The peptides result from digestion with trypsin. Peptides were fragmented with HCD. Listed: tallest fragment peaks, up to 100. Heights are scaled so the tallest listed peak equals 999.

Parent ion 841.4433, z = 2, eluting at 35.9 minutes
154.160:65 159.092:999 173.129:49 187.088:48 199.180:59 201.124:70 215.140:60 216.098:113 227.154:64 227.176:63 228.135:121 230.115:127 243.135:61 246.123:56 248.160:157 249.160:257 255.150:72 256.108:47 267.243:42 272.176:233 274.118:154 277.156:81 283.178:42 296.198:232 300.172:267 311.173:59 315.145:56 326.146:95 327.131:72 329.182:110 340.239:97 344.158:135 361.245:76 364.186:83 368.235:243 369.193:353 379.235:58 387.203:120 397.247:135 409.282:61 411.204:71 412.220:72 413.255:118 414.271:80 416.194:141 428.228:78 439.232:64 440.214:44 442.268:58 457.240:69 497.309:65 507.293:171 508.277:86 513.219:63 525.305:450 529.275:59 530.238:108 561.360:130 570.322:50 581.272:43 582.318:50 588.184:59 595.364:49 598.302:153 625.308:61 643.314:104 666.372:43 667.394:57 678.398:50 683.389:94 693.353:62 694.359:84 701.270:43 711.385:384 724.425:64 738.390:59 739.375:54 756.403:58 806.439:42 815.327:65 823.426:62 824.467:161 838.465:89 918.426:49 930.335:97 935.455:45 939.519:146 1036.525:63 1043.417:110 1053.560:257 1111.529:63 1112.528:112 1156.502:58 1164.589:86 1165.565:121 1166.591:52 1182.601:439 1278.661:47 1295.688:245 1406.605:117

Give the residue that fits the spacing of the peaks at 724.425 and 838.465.
gap=114.040; residue=asparagine (N); residue mass=114.043

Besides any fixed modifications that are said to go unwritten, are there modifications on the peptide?
No modifications to list.

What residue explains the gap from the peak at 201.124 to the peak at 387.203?
The difference is 186.079, which corresponds to tryptophan (W), residue mass 186.079.

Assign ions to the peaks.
{"immonium W": 159.092, "a2": 173.129, "b2": 201.124, "y2": 248.160, "y3": 361.245, "internal-YSL": 364.186, "b3-18": 369.193, "b3": 387.203, "y5": 561.360, "y6": 724.425, "y7": 838.465, "y8": 939.519, "y9-17": 1036.525, "y9": 1053.560, "y10-18": 1164.589, "y10-17": 1165.565, "y10": 1182.601, "y11-17": 1278.661, "y11": 1295.688}

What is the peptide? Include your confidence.
LSWLENTNYSLITK
Est. probability: 99%

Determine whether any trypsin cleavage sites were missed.
Missed sites: 0.

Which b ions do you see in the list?
b2 and b3.

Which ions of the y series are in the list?
y2, y3, y5, y6, y7, y8, y9, y10 and y11.

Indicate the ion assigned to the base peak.
m/z 159.092: immonium W, the immonium ion of tryptophan.